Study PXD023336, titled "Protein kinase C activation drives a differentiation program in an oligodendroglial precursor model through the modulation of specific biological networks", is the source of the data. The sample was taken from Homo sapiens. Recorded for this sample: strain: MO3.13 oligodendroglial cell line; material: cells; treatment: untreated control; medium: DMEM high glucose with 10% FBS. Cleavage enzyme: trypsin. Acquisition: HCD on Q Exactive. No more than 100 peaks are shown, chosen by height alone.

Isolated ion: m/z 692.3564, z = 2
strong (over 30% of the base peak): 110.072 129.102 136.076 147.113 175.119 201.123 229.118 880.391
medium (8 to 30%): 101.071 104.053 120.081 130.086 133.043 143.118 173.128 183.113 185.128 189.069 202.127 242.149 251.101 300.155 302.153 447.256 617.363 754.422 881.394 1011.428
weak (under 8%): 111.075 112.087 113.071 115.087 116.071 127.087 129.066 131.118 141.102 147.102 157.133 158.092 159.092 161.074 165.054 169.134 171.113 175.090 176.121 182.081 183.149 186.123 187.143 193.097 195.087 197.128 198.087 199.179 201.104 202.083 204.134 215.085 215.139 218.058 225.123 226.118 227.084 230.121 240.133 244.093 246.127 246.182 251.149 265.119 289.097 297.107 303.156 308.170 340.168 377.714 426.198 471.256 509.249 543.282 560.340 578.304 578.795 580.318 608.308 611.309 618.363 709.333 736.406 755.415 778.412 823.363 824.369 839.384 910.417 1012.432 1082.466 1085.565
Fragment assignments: 147.113 (y1) | 246.182 (y2) | 447.256 (y4) | 560.340 (y5) | 617.363 (y6) | 754.422 (y7) | 377.714 (y7++) | 578.304 (y11++) | 229.118 (b2) | 300.155 (b3) | 824.369 (b8) | 129.102 (y1-H2O) | 130.086 (y1-NH3) | 736.406 (y7-H2O) | 201.123 (a2) | 242.149 (int. LAG) | 289.097 (int. AGC(cam)) | 308.170 (int. IHG) | 110.072 (Imm-H) | 133.043 (Imm-C(cam)) | 111.075 (Imm-H isotope) | 202.127 (a2 isotope) | 230.121 (b2 isotope) | 618.363 (y6 isotope)
Top candidate: DLAGC(cam)IHGLSNVK
Match probability: 99%
Mods: carbamidomethylation on C5 | Formula: C58H98N18O19S | Monoisotopic mass: 1382.6976 Da | Precursor error: +0.4 ppm | Protein match: Isocitrate dehydrogenase [NADP], mitochondrial (IDH2, P48735) | Location: 414-426 | Species: Homo sapiens | Residues the ladder does not order: D1-L2, G4-I6, S10-N11